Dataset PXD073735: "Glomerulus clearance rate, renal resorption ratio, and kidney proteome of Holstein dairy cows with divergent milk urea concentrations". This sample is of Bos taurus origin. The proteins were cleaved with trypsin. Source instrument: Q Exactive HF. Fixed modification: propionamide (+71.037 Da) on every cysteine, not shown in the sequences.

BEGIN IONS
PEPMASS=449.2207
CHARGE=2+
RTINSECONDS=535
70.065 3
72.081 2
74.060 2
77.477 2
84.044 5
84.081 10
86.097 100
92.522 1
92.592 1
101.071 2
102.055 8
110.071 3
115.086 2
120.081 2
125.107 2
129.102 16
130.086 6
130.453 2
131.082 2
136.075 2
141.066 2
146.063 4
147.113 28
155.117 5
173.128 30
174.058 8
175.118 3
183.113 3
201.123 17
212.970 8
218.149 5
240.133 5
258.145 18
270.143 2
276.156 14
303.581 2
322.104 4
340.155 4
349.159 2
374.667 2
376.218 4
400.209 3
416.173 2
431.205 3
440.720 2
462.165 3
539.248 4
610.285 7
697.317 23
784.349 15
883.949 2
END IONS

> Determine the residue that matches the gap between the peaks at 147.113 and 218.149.
Peak-to-peak difference 71.036; matches alanine (A), residue mass 71.037.

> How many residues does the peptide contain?
Length: 9 residues.

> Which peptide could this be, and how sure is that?
1. LSSAM[Dioxidation]SAAK [90%]

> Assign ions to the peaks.
84.081 immonium K-NH3, 86.097 immonium L/I, 129.102 y1-H2O, 130.086 y1-NH3, 147.113 y1, 173.128 a2, 183.113 b2-H2O, 201.123 b2, 218.149 y2, 270.143 b3-H2O, 322.104 SAM[Dioxidation] internal, 340.155 y7-H2O²⁺, 349.159 y7²⁺, 376.218 y4, 539.248 y5, 610.285 y6, 697.317 y7, 784.349 y8

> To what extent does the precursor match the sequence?
The calculated value is m/z 449.2209, and the resulting error is -0.5 ppm.

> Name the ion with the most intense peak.
For m/z 86.097, the assignment is immonium L/I: the immonium ion of leucine or isoleucine.